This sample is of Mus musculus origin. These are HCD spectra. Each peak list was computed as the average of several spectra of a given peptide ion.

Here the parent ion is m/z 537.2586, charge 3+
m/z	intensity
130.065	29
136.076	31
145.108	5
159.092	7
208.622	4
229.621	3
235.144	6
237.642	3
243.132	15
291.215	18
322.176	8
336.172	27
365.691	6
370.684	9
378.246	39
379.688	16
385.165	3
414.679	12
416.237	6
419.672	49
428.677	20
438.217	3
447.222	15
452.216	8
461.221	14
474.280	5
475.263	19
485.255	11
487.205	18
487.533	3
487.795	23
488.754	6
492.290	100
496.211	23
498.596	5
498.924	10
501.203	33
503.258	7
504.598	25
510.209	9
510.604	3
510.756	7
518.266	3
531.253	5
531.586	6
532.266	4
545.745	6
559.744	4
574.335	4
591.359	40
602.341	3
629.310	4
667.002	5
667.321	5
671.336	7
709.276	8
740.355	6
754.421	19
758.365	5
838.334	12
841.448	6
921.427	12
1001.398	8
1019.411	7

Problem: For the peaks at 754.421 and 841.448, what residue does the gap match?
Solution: Difference 87.027, in line with serine (S) (residue mass 87.032).

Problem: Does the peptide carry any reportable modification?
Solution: Yes: an iTRAQ 4-plex tag on the N-terminus, phosphorylation on S3 and an iTRAQ 4-plex tag on K10.

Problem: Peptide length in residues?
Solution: The peptide is 10 residues long.

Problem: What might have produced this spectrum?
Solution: (itraq4)-RDS(ph)WSYVNSK(itraq4)
Confidence in the match: confident, 99%
Other possibilities: nothing close

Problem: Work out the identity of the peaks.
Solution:
136.076 immonium Y
145.108 whole tag
159.092 immonium W
208.622 b2(2+)
237.642 y3-18(2+)
243.132 b3-98(2+)
291.215 y1
336.172 b4-98(2+)
378.246 y2
379.688 b5-98(2+)
385.165 b4(2+)
416.237 b2
419.672 b5-18(2+)
428.677 b5(2+)
461.221 b6-98(2+)
474.280 y3-18
475.263 y3-17
485.255 b3-98
492.290 y3
501.203 b6-18(2+)
504.598 precursor-98(3+)
510.209 b6(2+)
510.756 b7-98(2+)
531.253 precursor-18(3+)
531.586 precursor-17(3+)
559.744 b7(2+)
574.335 y4-17
591.359 y4
671.336 b4-98
754.421 y5
758.365 b5-98
838.334 b5-18
841.448 y6
921.427 b6-98
1001.398 b6-18
1019.411 b6

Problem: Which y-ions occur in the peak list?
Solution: y1, y2, y3, y4, y5 and y6.

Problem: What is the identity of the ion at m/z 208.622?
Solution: The identity of the m/z 208.622 peak is b2(2+): the first 2 residues (RD), charge 2+.